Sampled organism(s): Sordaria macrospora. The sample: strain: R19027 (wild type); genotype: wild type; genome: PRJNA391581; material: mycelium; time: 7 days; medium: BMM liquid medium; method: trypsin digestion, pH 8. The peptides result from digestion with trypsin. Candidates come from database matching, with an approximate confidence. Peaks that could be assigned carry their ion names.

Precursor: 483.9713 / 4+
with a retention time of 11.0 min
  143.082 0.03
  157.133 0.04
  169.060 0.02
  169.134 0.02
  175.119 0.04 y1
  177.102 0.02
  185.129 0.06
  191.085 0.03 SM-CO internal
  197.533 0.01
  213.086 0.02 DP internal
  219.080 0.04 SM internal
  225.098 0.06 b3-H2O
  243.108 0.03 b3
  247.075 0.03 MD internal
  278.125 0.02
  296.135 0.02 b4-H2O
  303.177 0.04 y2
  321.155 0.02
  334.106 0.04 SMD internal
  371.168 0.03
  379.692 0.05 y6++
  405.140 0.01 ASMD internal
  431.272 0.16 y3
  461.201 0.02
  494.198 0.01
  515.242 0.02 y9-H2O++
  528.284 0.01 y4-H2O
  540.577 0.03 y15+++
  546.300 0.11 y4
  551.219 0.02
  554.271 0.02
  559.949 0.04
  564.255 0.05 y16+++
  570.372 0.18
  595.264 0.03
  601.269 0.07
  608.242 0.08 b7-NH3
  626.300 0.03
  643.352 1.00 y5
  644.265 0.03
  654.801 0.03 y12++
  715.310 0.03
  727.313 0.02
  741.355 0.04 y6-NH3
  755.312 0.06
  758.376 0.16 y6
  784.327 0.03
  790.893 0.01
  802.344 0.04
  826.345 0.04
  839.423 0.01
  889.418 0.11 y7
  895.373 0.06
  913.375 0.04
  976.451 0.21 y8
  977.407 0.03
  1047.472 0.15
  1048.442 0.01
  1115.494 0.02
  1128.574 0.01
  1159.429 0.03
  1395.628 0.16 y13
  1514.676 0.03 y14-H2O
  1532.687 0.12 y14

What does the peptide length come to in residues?
It contains 19 residues.

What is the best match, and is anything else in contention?
GGQASHSGGFASMDPDKQR
P(correct): 99%

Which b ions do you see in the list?
b3.

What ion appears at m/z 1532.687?
At m/z 1532.687: y14, corresponding to the last 14 residues (HSGGFASMDPDKQR), charge 1+.

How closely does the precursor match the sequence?
The theoretical m/z is 483.9709, which gives an error of +0.9 ppm.